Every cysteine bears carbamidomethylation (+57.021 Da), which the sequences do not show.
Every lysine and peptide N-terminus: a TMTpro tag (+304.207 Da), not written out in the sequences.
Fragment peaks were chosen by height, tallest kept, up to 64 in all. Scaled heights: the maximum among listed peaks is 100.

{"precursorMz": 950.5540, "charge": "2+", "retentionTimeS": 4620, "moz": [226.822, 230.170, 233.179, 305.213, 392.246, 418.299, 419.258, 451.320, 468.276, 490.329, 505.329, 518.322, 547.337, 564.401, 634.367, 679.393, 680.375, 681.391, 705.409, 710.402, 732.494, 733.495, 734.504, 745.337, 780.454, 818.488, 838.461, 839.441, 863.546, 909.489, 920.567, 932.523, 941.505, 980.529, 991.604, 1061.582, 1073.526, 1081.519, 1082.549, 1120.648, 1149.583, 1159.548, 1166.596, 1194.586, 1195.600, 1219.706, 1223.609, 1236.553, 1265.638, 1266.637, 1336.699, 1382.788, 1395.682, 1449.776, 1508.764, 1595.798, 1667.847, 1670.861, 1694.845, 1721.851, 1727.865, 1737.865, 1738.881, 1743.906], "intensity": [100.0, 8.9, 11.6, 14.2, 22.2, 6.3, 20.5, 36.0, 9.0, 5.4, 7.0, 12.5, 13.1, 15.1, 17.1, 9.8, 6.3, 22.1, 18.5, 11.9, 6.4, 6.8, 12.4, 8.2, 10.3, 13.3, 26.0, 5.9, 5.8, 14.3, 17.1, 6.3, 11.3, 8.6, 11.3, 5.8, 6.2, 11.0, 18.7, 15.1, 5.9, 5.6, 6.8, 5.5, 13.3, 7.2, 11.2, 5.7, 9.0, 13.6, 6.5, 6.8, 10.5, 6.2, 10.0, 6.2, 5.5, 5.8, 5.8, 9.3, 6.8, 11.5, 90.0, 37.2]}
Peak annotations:
y1	451.320
b3	681.391
b1	419.258
y6	920.567
y8	1120.648
y2	564.401
b5	909.489
intact tag	305.213
b2	518.322
y4	734.504
y7	991.604
b9	1223.609
b4	780.454
b6	980.529
y9	1219.706
y10	1382.788
b8	1166.596
b10	1336.699
b11	1449.776
y5	863.546
a2	490.329
Top candidate: NVYVEAGEGLLK, 99%
PTMs: only the fixed ones
Molecular formula: C74[13C]14H144N16[15N]4O25
Share of listed intensity explained: 30%
Bond coverage: 11 of 11
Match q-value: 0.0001
Protein match: Uncharacterized protein (Bd2795, Q6MJI2)
Taxon: Bdellovibrio bacteriovorus
Precursor neutral mass: 1899.093 Da
Another precursor seems to contribute: SLEALGGELNAYTTR, charge 2, m/z 950.01; its peaks: b2 505.329, b3 634.367, b4 705.409, b5 818.488, y10 1081.519, y12 1265.638

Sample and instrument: Sample organism: Bdellovibrio bacteriovorus HD100. Recorded for this sample: strain: HD100 and K-12 MG1655; material: cell pellet; genotype: wild type; medium: Ca/HEPES buffer. Proteolytic enzyme: trypsin. Run on Orbitrap Fusion Lumos.